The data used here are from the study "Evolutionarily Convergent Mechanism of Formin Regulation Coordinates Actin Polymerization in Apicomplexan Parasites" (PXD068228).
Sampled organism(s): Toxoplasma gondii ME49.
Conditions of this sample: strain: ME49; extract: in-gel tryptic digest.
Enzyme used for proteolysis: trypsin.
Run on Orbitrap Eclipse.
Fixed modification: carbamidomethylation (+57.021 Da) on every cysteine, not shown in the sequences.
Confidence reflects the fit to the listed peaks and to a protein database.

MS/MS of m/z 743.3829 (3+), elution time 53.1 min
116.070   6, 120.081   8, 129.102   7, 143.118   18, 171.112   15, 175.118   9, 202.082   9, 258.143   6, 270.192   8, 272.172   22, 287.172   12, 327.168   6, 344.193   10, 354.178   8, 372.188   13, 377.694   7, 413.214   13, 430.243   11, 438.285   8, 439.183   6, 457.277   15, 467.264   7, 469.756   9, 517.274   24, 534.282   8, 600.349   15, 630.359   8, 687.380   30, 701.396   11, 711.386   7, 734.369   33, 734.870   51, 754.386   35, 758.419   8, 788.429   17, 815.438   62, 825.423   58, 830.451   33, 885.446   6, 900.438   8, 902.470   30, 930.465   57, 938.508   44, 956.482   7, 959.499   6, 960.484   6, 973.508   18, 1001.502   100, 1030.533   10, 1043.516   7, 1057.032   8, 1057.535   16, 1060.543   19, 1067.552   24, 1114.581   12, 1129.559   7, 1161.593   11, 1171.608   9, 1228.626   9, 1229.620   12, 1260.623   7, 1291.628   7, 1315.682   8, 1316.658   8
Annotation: y1 +P = 116.070, y2 +R = 272.172, y5 +SQL = 600.349, y6 +T = 701.396, y7 +S = 788.429, y8 +N = 902.470, y9 +A = 973.508, y10 +S = 1060.543, y11 +T = 1161.593, b2 +RL = 270.192, b4 +PA = 438.285, b7 +SND = 754.386, b7^2+ = 377.694, b8 +A = 825.423, b8^2+ = 413.214, b9 +L = 938.508, b9^2+ = 469.756, b10 +E = 1067.552, b10^2+ = 534.282, b20^2+ = 1057.032, y8-NH3 = 885.446, y9-NH3 = 956.482, y10-NH3 = 1043.516, b3-H2O^2+ = 175.118, b20^2+ isotope = 1057.535
Peptide call: RLPASNDALETSANSTSQLRP (0.99)
PTMs: none; Molecular formula: C91H154N30O35; Theoretical neutral mass: 2227.1193 Da; Precursor error: +3.4 ppm; Bonds covered: 14 of 20; Protein: Zinc finger (CCCH type) motif-containing protein (TGME49_202900, S8F973); Location: 1278-1298; Measured neutral mass: 2227.127 Da; Residues whose order the peaks leave open: R1-L2, P3-A4, S5-D7, S17-L19
Another precursor seems to contribute: QPTEAEPNPSLFR, 2+, precursor 743.37. Ions: b3 = 327.168, y7 = 830.451, y8 = 959.499, y9 = 1030.533, y11 = 1260.623